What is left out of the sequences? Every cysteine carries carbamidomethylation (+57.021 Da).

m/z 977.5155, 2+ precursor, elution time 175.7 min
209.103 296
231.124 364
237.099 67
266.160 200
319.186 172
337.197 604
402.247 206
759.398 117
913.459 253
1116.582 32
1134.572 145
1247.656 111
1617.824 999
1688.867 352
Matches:
* KHAPCIIFIDEIDAVGR (confidence 90%)
PTMs: only the fixed ones | Formula: C87H140N24O25S | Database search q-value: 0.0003 | Protein match: ATP-dependent zinc metalloprotease FtsH (ftsH, Q88DV1) | Species: Pseudomonas putida | Precursor neutral mass: 1953.016 Da | Residues the ladder does not order: P4-I6, F8-D10, E11-D13, A14-R17
Matched peaks:
1617.82  y_14
337.20  b_3
1688.87  y_15
209.10  int. HA
913.46  y_16^2+
402.25  y_4
266.16  b_2
319.19  b_3-18
1134.57  y_10
759.40  y_7
1247.66  y_11

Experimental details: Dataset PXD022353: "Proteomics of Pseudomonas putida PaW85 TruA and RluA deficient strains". The analysed material came from Pseudomonas putida KT2440. Sample details: strain: PaW85 (KT2440 isogenic); material: whole cells; genotype: wild type; medium: M9 glucose + casamino acids; time: mid-log phase. Protease used: trypsin. The peptides were measured on LTQ Orbitrap XL.